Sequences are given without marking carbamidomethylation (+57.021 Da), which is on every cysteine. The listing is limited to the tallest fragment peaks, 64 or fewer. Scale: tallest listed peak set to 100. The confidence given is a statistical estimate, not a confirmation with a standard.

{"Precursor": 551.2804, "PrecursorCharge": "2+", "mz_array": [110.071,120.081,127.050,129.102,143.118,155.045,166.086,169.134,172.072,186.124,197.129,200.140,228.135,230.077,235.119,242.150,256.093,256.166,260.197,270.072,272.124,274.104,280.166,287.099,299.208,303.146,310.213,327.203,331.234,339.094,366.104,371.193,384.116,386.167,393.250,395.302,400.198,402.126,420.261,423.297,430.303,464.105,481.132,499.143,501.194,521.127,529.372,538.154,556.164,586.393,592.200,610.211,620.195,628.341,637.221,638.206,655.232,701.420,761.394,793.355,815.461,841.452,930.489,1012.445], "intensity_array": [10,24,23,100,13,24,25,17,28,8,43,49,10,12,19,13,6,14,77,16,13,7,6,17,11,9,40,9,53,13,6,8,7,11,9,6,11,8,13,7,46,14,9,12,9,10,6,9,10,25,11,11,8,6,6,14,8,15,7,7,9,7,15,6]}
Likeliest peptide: GNDNDGVVAKL [near certain, 99%]
Formula: C45H76N14O18; Theoretical neutral mass: 1100.5462 Da; Bonds covered: 8 of 10; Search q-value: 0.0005; Source protein: Nucleoporin Nup54 alpha-helical domain-containing protein (npp-1, Q9U3B9); Organism: Caenorhabditis elegans
Peak labels:
y2	260.197
y3	331.234
y4	430.303
b2	172.072
y6	586.393
b2-17	155.045
b3	287.099
b3-17	270.072
y9	930.489
y7	701.420
internal GVV	256.166
internal DGV	272.124
b5-17	499.143
internal VAK	299.208
internal NDGV	386.167
b6-17	556.164
y8	815.461
internal GVVA	327.203
internal DNDG	402.126
b7-17	655.232
internal DGVV	371.193
b4-17	384.116
y5	529.372

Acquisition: Species sampled: Caenorhabditis elegans. Proteins were cut into peptides with chymotrypsin.